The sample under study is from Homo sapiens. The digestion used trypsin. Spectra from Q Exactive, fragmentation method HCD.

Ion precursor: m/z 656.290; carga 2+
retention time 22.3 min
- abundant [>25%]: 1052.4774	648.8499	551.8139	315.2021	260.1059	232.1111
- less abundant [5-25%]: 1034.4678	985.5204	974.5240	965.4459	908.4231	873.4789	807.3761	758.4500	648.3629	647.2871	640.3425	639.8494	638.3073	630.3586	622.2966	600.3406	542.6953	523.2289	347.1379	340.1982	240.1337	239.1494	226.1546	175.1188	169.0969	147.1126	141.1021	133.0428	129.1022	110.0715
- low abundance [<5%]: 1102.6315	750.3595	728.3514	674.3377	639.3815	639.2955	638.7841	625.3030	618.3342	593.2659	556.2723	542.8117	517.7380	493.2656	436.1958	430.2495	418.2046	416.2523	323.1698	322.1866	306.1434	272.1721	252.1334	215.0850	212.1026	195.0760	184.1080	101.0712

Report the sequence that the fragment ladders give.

Precursor record: m/z 656.290 | charge 2+ | neutral mass 1310.565 Da.

Beginning at water plus a proton (19.018), read the y ions from the C-terminus:
y1 175.1188: +156.1010 = R
y3 436.1958: +261.0770 = maybe C(+57.02) + T, or M(+15.99) + N; order not shown
y4 523.2289: +87.0331 = S
y5 622.2966: +99.0677 = V
y6 750.3595: +128.0629 = Q
y7 807.3761: +57.0166 = G
y8 908.4231: +101.0470 = T
y9 965.4459: +57.0228 = G
y10 1052.4774: +87.0315 = S
What remains between the final y ion and the whole peptide (MH+)? 259.10 = maybe C(+57.02) + V, or M + Q; order not shown

b ions in order from the N-terminus, measured from a proton (1.007):
b2 260.1059: +259.0986 = maybe C(+57.02) + V, or M + Q; order not shown
b3 347.1379: +87.0320 = S

Combined: <259.0986>SGTGQVS<261.0770>R. These steps give only the mass of each gap.

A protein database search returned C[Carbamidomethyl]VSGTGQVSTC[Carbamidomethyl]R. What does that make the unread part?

259.0986 Da is C[Carbamidomethyl]V, whose residues add up to 259.099.
261.0770 Da is TC[Carbamidomethyl], whose residues add up to 261.078.
Its calculated mass is 1310.571 Da, and the precursor gives 1310.565.

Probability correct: 0.99
Annotated peaks: y(1) = 175.1188 | y(3) = 436.1958 | y(4) = 523.2289 | y(5) = 622.2966 | y(6) = 750.3595 | y(7) = 807.3761 | y(8) = 908.4231 | y(9) = 965.4459 | y(10) = 1052.4774 | b(2) = 260.1059 | b(3) = 347.1379 | y(10)-18 = 1034.4678 | y(10)-18^2 = 517.7380 | a(1) = 133.0428 | a(2) = 232.1111 | precursor-18^2 = 647.2871 | Q immonium = 101.0712